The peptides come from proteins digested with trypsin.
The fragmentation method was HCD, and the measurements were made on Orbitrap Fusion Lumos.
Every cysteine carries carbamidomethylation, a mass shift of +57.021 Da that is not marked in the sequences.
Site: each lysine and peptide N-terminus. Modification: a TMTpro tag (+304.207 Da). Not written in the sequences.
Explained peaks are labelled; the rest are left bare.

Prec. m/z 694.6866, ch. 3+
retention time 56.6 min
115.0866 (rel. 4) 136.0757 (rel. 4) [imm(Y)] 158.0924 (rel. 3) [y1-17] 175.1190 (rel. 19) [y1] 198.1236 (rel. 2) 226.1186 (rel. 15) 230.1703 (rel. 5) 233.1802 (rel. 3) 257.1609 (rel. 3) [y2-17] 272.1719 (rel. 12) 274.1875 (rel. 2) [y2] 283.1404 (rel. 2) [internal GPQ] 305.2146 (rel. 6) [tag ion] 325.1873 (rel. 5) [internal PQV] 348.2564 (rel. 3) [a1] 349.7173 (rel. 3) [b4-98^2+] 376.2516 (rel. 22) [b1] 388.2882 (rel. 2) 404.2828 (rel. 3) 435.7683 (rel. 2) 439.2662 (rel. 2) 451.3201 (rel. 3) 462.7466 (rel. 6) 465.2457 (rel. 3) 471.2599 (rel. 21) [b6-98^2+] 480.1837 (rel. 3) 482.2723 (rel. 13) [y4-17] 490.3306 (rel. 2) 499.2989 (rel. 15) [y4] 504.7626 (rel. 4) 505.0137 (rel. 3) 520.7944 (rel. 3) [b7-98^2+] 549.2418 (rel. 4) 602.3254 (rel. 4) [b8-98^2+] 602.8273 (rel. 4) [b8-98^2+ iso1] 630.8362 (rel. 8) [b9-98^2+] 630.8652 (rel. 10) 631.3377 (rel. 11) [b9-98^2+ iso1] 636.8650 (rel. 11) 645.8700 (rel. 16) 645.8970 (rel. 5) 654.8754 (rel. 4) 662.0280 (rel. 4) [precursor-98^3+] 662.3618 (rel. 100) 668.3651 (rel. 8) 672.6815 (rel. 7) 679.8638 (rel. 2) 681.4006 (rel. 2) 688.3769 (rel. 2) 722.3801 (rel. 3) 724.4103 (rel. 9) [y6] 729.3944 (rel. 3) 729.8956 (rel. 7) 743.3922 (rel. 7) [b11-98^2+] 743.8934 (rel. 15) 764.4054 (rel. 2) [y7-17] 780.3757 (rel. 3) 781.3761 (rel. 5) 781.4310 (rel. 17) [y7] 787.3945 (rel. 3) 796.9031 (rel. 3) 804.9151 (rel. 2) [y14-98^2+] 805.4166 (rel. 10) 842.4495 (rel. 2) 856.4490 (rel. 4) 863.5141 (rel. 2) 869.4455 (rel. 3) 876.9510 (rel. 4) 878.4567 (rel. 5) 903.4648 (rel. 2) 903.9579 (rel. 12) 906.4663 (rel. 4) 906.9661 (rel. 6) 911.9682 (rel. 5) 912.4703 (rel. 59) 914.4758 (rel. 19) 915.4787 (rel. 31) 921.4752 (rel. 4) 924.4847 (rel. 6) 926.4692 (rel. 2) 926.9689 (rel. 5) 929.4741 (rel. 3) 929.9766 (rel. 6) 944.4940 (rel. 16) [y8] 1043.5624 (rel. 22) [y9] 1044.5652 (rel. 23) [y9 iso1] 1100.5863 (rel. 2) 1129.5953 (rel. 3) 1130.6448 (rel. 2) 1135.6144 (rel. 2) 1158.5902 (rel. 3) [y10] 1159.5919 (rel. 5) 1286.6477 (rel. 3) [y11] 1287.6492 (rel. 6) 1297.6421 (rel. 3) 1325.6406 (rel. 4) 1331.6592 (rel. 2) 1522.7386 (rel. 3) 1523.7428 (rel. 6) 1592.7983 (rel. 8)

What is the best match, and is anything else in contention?
APS[Phospho]RQDVYGPQPQVR, probability 99%

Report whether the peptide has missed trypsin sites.
Missed cleavage count: 1; located after R4.

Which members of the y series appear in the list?
y1, y2, y4, y6, y7, y8, y9, y10 and y11.

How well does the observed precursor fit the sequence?
m/z calculated: 694.6866. Resulting error: 0.0 ppm.